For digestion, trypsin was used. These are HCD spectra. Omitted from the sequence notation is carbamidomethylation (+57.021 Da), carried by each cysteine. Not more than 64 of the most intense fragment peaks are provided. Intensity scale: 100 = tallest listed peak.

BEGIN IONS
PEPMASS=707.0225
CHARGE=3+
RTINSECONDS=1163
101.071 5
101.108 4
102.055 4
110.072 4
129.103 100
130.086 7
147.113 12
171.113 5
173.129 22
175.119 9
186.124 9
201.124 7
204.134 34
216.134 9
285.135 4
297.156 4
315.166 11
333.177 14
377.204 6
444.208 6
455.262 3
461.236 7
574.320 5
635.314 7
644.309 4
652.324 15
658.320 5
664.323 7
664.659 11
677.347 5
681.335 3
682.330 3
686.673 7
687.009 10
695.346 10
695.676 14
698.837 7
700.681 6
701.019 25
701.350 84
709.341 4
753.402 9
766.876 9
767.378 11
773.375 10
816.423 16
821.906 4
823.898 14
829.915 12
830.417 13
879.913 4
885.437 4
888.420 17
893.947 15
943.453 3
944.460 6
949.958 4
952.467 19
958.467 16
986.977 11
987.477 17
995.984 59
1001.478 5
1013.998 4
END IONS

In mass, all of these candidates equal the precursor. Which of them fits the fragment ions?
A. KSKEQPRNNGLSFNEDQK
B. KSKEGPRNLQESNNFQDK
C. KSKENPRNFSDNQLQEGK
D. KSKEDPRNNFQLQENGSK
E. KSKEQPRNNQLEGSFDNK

C
b and y ion matches: 7 for A, 7 for B, 19 for C, 8 for D and 7 for E.

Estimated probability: 99%
Explained peaks: 147.11 [y1], 204.13 [y2], 333.18 [y3], 461.24 [y4], 574.32 [y5], 816.42 [y7], 766.88 [y13++], 823.90 [y14++], 888.42 [y15++], 952.47 [y16++], 635.31 [y16+++], 995.98 [y17++], 664.32 [y17+++], 216.13 [b2], 652.32 [b11++], 709.34 [b12++], 773.38 [b13++], 829.92 [b14++], 893.95 [b15++], 958.47 [b16++], 986.98 [b17++], 129.10 [y1-H2O], 130.09 [y1-NH3], 186.12 [y2-H2O], 315.17 [y3-H2O], 444.21 [y4-NH3], 879.91 [y15-NH3++], 943.45 [y16-H2O++], 987.48 [y17-NH3++], 455.26 [b4-H2O], 885.44 [b15-NH3++], 949.96 [b16-NH3++], 101.11 [a1], 701.02 [prec-H2O+++], 701.35 [prec-NH3+++], 101.07 [imm(Q)], 102.06 [imm(E)], 664.66 [y17+++ isotope], 767.38 [y13++ isotope], 830.42 [b14++ isotope]